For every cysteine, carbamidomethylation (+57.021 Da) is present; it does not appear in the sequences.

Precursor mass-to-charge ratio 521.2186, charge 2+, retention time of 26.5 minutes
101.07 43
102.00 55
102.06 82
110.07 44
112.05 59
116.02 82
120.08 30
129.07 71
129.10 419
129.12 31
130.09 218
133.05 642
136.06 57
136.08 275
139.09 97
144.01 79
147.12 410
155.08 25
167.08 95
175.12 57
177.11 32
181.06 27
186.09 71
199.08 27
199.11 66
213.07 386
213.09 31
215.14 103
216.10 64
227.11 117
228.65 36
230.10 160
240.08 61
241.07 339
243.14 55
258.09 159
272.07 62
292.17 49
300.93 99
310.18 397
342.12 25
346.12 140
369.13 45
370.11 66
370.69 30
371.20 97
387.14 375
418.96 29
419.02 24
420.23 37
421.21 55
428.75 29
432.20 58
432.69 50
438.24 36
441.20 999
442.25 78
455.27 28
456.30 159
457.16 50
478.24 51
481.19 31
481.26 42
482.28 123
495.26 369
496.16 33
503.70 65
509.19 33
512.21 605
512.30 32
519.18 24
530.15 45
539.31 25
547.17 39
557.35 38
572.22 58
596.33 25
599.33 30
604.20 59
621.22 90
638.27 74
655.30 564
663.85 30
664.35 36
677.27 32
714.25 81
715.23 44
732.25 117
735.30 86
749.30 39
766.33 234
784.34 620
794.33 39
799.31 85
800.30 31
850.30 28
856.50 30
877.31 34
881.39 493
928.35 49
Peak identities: 441.20 y7++, 133.05 a1, 784.34 y6, 512.21 parent-H2O++, 655.30 y5, 881.39 y7, 129.10 y1-H2O, 147.12 y1, 310.18 y2, 387.14 b3, 495.26 y4, 136.08 imm. Y, 766.33 y6-H2O, 130.09 y1-NH3, 230.10 a2, 258.09 b2, 346.12 int(CGQ), 732.25 b6, 227.11 int(PE), 102.06 imm. E, 714.25 b6-H2O, 638.27 y5-NH3, 186.09 int(GQ), 199.11 int(PE-CO), 240.08 b2-H2O, 604.20 b5, 572.22 int(PECGQ), 432.20 y7-H2O++, 421.21 y3-NH3, 478.24 y4-NH3, 432.69 y7-NH3++, 292.17 y2-H2O, 369.13 b3-H2O, 715.23 b6-NH3, 101.07 imm. Q, 547.17 b4, 420.23 y3-H2O, 438.24 y3, 877.31 b7-H2O, 509.19 int(CGQY), 519.18 a4
Peptide: CPECGQYK, probability 99%
Modifications: only the fixed ones
Theoretical neutral mass: 1040.4056 Da
Matched intensity: 69%
Backbone bonds with an ion: 7 of 7
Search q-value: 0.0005
Source protein: Large ribosomal subunit protein bL32 (rpmF, A0A1D2KPS4)
Position in protein: 43-50
Species: Brochothrix thermosphacta
Specificity: one end was not made by the enzyme

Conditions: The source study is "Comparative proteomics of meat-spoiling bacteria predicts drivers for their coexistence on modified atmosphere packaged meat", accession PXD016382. Recorded for this sample: material: bacterial cells; medium: meat simulation medium; time: exponential growth phase. Enzyme: trypsin. The instrument was Q Exactive HF-X, and the fragmentation method was HCD.